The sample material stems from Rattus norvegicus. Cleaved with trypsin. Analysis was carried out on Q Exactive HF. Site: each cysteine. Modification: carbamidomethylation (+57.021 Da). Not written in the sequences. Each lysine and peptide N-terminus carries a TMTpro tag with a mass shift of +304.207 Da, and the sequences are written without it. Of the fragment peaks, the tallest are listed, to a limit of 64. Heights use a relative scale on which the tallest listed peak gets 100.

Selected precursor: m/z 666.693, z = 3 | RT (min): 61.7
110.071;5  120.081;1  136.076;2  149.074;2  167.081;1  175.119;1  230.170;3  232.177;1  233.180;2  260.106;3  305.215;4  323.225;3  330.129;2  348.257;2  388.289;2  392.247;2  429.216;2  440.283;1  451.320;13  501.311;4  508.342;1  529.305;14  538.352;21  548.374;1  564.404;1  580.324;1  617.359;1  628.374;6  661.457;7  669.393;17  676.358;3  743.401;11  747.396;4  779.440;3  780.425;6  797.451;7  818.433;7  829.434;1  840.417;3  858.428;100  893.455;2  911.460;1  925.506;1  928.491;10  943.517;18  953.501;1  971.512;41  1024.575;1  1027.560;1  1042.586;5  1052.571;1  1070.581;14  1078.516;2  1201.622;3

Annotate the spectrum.
m/z 110.071: immonium H
m/z 260.106: int. MQ
m/z 305.215: intact tag
m/z 330.129: int. VDD
m/z 392.247: b1
m/z 451.320: y1
m/z 501.311: a2
m/z 529.305: b2
m/z 538.352: y2
m/z 628.374: b3
m/z 669.393: y3
m/z 743.401: b4
m/z 779.440: y4-H2O
m/z 780.425: y4-NH3
m/z 797.451: y4
m/z 840.417: b5-H2O
m/z 858.428: b5
m/z 911.460: y5-NH3
m/z 928.491: y5
m/z 943.517: a6
m/z 953.501: b6-H2O
m/z 971.512: b6
m/z 1027.560: y6
m/z 1042.586: a7
m/z 1052.571: b7-H2O
m/z 1070.581: b7
m/z 1201.622: b8

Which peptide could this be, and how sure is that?
1. SHVDDLVMQMSK	near certain, 99%

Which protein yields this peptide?
Basement membrane-specific heparan sulfate proteoglycan core protein (Lama1, D4A409), residues 1857 to 1868; number of other genes with the same peptide: 1.

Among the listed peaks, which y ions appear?
y1, y2, y3, y4, y5 and y6.